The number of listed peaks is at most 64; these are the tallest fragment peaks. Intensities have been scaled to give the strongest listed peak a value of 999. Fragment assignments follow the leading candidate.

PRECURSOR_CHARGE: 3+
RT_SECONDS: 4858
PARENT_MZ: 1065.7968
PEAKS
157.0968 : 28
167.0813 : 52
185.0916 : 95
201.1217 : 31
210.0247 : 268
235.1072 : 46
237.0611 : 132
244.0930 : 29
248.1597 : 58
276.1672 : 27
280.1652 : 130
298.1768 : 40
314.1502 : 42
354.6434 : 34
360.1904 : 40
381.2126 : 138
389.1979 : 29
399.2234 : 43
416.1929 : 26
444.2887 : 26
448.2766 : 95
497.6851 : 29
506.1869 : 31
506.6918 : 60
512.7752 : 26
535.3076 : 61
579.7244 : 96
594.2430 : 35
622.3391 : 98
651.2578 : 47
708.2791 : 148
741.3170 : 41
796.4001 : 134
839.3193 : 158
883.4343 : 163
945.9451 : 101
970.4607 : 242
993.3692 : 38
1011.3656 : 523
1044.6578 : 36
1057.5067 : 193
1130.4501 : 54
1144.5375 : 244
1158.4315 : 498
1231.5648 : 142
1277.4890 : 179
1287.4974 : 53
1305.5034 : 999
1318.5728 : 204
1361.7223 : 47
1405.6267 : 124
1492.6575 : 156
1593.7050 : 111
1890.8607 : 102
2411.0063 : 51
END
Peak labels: {"248.16": "y2 +TK", "448.28": "y4 +SL", "535.31": "y5 +S", "622.34": "y6 +S", "796.40": "y8 +SS", "883.43": "y9 +S", "970.46": "y10 +S", "1057.51": "y11 +S", "1144.54": "y12 +S", "1231.56": "y13 +S", "1405.63": "y15 +SS", "1492.66": "y16 +S", "1593.71": "y17 +T", "1890.86": "y20 +PSL", "945.95": "y20^2+", "651.26": "b10", "708.28": "b11 +G", "354.64": "b11^2+", "839.32": "b12 +M", "1011.37": "b14 +GD", "506.19": "b14^2+", "1158.43": "b15 +F", "579.72": "b15^2+", "1305.50": "b16 +F", "1287.50": "b16-H2O", "157.10": "int(PS-CO)", "167.08": "int(PS-H2O)", "185.09": "int(PS)", "201.12": "int(SL)", "280.17": "int(PSL-H2O)", "298.18": "int(PSL)", "399.22": "int(PSLT)"}
Peptide: HGGGGGGGGGGMGDFFPSLTSSSSSSSSSSSSSLTK
Posterior probability: 99%
Formula: C128H199N39O55S
Calculated mass: 3194.3694 Da
Source protein: Fibrinogen alpha chain isoform X1 (fga, A0A1S3SBW9)
Observed mass: 3194.369 Da
Order not fixed by the main ion series: H1-G10, G13-D14, P17-L19, S33-L34, T35-K36

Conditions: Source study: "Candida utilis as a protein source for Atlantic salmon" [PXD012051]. Sample: Salmo salar. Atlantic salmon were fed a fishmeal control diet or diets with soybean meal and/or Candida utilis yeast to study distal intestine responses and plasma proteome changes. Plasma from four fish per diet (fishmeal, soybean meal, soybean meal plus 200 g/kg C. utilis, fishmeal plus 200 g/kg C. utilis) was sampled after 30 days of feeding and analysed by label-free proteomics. The sample: material: blood plasma. Proteolysis was carried out with trypsin. MS/MS acquired on Q Exactive.